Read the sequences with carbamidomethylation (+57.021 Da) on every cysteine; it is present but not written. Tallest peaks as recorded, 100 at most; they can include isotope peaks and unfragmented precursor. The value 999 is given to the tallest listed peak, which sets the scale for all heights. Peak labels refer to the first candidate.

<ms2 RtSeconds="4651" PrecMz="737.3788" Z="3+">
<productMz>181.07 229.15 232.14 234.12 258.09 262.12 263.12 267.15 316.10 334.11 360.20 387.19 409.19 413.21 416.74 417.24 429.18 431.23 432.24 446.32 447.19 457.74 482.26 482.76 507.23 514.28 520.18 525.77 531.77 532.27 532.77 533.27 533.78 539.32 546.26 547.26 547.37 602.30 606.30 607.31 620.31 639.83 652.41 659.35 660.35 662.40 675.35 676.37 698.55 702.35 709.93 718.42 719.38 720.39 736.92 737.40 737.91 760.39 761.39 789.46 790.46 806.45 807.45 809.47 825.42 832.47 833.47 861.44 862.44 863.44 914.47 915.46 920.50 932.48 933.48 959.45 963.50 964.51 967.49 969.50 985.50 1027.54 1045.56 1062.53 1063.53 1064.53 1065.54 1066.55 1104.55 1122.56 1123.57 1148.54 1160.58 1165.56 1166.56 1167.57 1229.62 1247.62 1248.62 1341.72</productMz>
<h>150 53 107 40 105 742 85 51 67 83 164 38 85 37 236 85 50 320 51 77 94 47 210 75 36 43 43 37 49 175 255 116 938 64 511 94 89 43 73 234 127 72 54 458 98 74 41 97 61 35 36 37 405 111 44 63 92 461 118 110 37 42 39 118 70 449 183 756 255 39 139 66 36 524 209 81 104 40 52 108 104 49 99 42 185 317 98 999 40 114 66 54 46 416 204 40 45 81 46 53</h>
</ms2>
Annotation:
- 232.14: y2 +GR
- 360.20: y3 +Q
- 431.23: y4 +A
- 546.26: y5 +D
- 659.35: y6 +L
- 760.39: y7 +T
- 861.44: y8 +T
- 932.48: y9 +A
- 1045.56: y10 +L
- 1247.62: y12 +SD
- 181.07: b1 +(carb)-H
- 507.23: b4 +PQT
- 620.31: b5 +I
- 719.38: b6 +V
- 832.47: b7 +L
- 416.74: b7²⁺
- 963.50: b8 +M
- 482.26: b8²⁺
- 525.77: b9²⁺ +S
- 1165.56: b10 +D
- 639.83: b11²⁺ +L
- 675.35: b12²⁺ +A
- 914.47: y9-H2O
- 457.74: y9-H2O²⁺
- 1027.54: y10-H2O
- 514.28: y10-H2O²⁺
- 1229.62: y12-H2O
- 602.30: b5-H2O
- 702.35: b6-NH3
- 1148.54: b10-NH3
- 316.10: internal MSD-H2O
- 334.11: internal MSD
- 387.19: internal SDLA
- 447.19: internal LMSD
- 539.32: internal PQTIV
- 417.24: b7²⁺ M+1
- 432.24: y4 M+1
- 482.76: b8²⁺ M+1
- 547.26: y5 M+1
- 660.35: y6 M+1
- 720.39: b6 M+1
- 761.39: y7 M+1
- 833.47: b7 M+1
- 862.44: y8 M+1
- 863.44: y8 M+2
- 915.46: y9-H2O M+1
- 933.48: y9 M+1
- 964.51: b8 M+1
- 1166.56: b10 M+1
- 1167.57: b10 M+2
- 1248.62: y12 M+1
Candidate peptides:
1) (carb)-HPQTIVLMSDLATTLDAQGR, 0.99
Mods: carbamylation on the N-terminus
Error: -0.7 ppm
Share of listed intensity explained: 56%
Order not shown by the fragments: P2-T4, G19-R20

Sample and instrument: Organism of origin: Homo sapiens. Sample details: strain: BT-474; material: cultured breast cancer cells; extract: full proteome, hydrophilic strong anion exchange fractionation; fraction: 8. Proteins were proteolysed with trypsin. Fragment ions were generated by HCD.